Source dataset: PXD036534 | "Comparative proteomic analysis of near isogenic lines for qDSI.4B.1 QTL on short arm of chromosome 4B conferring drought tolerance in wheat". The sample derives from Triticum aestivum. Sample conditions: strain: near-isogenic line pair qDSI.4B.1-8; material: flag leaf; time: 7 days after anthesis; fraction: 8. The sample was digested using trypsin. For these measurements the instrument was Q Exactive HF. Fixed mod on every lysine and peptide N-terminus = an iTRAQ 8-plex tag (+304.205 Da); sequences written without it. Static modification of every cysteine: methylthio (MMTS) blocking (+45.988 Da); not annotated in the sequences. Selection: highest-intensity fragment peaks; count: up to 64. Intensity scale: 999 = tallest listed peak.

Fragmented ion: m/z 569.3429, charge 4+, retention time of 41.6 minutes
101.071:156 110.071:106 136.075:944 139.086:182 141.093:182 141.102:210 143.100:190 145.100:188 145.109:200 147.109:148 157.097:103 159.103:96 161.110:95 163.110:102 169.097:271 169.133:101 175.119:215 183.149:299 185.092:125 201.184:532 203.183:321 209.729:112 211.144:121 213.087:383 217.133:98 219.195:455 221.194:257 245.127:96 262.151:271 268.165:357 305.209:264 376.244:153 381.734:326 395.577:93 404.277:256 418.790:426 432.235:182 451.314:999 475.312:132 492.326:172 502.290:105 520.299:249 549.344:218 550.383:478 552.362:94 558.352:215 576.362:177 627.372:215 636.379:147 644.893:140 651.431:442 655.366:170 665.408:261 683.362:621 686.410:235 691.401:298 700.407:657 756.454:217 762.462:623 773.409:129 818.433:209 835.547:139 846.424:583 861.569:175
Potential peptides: {"VKFNSSQIPDVK": 0.99}
Elemental formula: C82[13C]21H172N25[15N]3O28 | Theoretical neutral mass: 2273.3511 Da | Bonds covered: 10 of 11
Peak annotations:
101.071 156 immonium Q
110.071 106 none
136.075 944 none
139.086 182 none
141.093 182 none
141.102 210 none
143.100 190 none
145.100 188 none
145.109 200 none
147.109 148 none
157.097 103 none
159.103 96 none
161.110 95 none
163.110 102 none
169.097 271 none
169.133 101 none
175.119 215 none
183.149 299 none
185.092 125 none
201.184 532 none
203.183 321 none
209.729 112 none
211.144 121 none
213.087 383 none
217.133 98 none
219.195 455 none
221.194 257 none
245.127 96 none
262.151 271 none
268.165 357 none
305.209 264 whole tag
376.244 153 none
381.734 326 y4++
395.577 93 none
404.277 256 b1+
418.790 426 b2++
432.235 182 none
451.314 999 y1+
475.312 132 none
492.326 172 b3++
502.290 105 none
520.299 249 none
549.344 218 b4++
550.383 478 y2+
552.362 94 none
558.352 215 none
576.362 177 none
627.372 215 b6-H2O++
636.379 147 b6++
644.893 140 none
651.431 442 none
655.366 170 none
665.408 261 y3+
683.362 621 none
686.410 235 none
691.401 298 b7-H2O++
700.407 657 b7++
756.454 217 none
762.462 623 y4+
773.409 129 none
818.433 209 none
835.547 139 none
846.424 583 none
861.569 175 none
Looks chimeric with: GGTYYPITVK (3+, m/z 569.67): b3+ 520.30, y3+ 651.43, b4+ 683.36, b5+ 846.42, y5+ 861.57